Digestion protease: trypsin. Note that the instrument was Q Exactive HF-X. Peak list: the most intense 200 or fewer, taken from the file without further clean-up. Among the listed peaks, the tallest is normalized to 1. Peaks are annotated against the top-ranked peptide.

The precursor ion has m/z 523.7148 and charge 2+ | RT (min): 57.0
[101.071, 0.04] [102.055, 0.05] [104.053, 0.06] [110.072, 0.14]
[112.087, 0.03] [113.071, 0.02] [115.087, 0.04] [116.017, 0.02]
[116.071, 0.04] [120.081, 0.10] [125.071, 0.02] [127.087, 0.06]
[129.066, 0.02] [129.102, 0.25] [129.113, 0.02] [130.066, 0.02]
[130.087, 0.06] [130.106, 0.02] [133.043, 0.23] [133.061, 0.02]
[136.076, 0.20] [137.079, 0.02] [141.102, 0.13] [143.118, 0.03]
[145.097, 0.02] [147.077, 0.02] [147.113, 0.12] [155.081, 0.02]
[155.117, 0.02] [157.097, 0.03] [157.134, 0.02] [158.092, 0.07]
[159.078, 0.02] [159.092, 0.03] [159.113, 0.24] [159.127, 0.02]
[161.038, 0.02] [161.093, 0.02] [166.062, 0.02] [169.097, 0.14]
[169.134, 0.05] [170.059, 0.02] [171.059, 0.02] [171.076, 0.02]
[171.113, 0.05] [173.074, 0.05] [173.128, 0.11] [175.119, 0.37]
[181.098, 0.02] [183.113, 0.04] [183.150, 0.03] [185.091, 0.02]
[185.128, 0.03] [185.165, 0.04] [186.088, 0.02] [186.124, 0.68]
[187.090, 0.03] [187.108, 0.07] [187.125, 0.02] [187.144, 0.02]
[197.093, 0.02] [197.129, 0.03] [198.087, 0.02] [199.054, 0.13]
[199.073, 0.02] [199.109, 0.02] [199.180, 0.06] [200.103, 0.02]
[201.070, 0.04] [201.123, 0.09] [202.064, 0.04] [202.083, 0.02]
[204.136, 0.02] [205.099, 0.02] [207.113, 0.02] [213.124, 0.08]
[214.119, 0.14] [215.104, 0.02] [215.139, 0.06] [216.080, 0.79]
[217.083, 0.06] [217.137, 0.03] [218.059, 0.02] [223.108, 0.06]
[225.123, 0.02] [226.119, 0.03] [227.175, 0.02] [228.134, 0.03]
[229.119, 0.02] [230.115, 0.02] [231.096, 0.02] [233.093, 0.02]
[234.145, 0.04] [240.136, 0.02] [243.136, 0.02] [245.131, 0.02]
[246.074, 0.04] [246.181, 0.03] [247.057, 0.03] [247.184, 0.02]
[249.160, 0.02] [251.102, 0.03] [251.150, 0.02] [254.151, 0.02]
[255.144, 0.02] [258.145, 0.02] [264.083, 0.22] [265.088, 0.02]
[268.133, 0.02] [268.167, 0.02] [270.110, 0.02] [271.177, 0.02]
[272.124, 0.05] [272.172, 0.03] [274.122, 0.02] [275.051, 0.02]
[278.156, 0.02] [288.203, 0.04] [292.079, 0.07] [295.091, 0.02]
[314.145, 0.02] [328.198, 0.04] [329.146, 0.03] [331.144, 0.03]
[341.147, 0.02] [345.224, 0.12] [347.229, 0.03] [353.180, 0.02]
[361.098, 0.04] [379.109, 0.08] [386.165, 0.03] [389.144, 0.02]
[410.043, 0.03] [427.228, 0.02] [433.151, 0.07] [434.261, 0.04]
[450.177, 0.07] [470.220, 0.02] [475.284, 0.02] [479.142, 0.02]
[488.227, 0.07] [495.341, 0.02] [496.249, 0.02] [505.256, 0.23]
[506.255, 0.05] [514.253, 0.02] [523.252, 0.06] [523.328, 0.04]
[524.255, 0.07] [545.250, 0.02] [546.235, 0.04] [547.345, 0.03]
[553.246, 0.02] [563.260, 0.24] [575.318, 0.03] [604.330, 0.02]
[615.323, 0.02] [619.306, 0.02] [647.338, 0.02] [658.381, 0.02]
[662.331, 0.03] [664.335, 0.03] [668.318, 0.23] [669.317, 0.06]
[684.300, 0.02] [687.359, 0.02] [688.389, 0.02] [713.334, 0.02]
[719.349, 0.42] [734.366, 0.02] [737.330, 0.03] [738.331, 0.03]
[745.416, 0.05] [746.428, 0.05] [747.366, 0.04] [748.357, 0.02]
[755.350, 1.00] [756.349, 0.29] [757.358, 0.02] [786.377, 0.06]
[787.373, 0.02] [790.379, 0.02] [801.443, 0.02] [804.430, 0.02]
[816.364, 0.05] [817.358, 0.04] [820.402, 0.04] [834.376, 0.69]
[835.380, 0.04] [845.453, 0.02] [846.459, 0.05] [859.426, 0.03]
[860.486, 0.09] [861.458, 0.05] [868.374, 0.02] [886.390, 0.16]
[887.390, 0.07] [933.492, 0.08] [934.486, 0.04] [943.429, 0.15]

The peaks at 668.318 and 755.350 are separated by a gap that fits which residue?
Between the peaks lies a gap of 87.032, matching serine (S), for which the residue mass is 87.032.

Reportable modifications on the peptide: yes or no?
The answer is yes: carbamidomethylation on C1 and carbamidomethylation on C5.

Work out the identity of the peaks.
175.119 y1 +R | 288.203 y2 +L | 345.224 y3 +G | 505.256 y4 +C[Carbamidomethyl] | 668.318 y5 +Y | 755.350 y6 +S | 886.390 y7 +M | 292.079 b2 +C[Carbamidomethyl]M | 379.109 b3 +S | 158.092 y1-NH3 | 271.177 y2-NH3 | 328.198 y3-NH3 | 488.227 y4-NH3 | 868.374 y7-H2O | 361.098 b3-H2O | 133.043 a1 | 264.083 a2 | 331.144 internal-C[Carbamidomethyl]GL | 104.053 imm M | 112.087 imm R-NH3 | 129.113 imm R | 136.076 imm Y | 137.079 imm Y 13C | 265.088 a2 13C | 506.255 y4 13C | 669.317 y5 13C | 756.349 y6 13C | 757.358 y6 13C2 | 887.390 y7 13C

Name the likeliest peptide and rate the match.
#1 C[Carbamidomethyl]MSYC[Carbamidomethyl]GLR (prob. 0.99)